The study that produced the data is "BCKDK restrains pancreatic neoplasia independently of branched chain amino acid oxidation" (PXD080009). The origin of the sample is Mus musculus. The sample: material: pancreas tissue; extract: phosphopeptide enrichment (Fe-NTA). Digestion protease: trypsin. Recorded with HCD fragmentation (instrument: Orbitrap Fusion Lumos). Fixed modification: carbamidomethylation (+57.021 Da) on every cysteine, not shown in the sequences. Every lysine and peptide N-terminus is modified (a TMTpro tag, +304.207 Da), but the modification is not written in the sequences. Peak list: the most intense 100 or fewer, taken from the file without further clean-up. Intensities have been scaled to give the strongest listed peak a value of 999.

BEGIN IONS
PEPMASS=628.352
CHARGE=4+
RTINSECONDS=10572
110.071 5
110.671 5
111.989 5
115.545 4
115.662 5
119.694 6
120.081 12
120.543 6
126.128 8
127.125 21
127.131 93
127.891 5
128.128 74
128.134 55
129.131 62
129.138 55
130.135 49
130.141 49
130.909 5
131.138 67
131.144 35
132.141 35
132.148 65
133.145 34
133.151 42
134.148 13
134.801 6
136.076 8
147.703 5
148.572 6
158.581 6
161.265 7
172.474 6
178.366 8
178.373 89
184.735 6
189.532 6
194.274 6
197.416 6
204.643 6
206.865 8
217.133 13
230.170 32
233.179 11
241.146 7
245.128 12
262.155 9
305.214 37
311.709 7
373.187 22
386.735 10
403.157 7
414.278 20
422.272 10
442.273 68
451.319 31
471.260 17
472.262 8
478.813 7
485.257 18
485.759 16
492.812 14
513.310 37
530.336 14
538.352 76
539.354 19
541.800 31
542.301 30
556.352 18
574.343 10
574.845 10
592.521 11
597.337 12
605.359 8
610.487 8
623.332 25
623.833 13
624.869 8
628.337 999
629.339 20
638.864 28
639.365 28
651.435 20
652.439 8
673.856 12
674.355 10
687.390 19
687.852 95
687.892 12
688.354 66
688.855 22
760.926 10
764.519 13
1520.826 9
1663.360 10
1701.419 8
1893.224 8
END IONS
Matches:
  RLS(ph)EVIYEPFQLLSK, probability 99%
PTMs: phosphorylation on S3
Formula: C101[13C]14H187N22[15N]4O33P
Theoretical neutral mass: 2509.3843 Da
Share of listed intensity explained: 47%
Bond coverage: 8 of 14
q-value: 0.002
From protein: Testis-expressed protein 2 (Tex2, Q6ZPJ0)
Residues: 292-306
Organism: Mus musculus
Observed mass: 2509.379 Da
Order not fixed by the main ion series: R1-V5, P9-Q11
Marked peaks:
Imm-F	120.081
tag reporter	126.128
tag reporter	127.125
tag reporter	127.131
tag reporter	128.128
tag reporter	128.134
tag reporter	129.131
tag reporter	129.138
tag reporter	130.135
tag reporter	130.141
tag reporter	131.138
tag reporter	131.144
tag reporter	132.141
tag reporter	132.148
tag reporter	133.145
tag reporter	133.151
tag reporter	134.148
Imm-Y	136.076
cleaved tag	305.214
int(PFQ)	373.187
b4-H3PO4++	386.735
y1	451.319
b5++	485.257
b5++ M+1	485.759
b6-H3PO4++	492.812
y2	538.352
y2 M+1	539.354
b6++	541.800
b6++ M+1	542.301
b7-H3PO4++	574.343
b7-H3PO4++ M+1	574.845
b7++	623.332
b7++ M+1	623.833
b8-H3PO4++	638.864
b8-H3PO4++ M+1	639.365
y3	651.435
y3 M+1	652.439
b9-H3PO4++	687.390
b8++	687.852
b9-H3PO4++ M+1	687.892
b8++ M+1	688.354
b8++ M+2	688.855
b10-H3PO4++	760.926
y4	764.519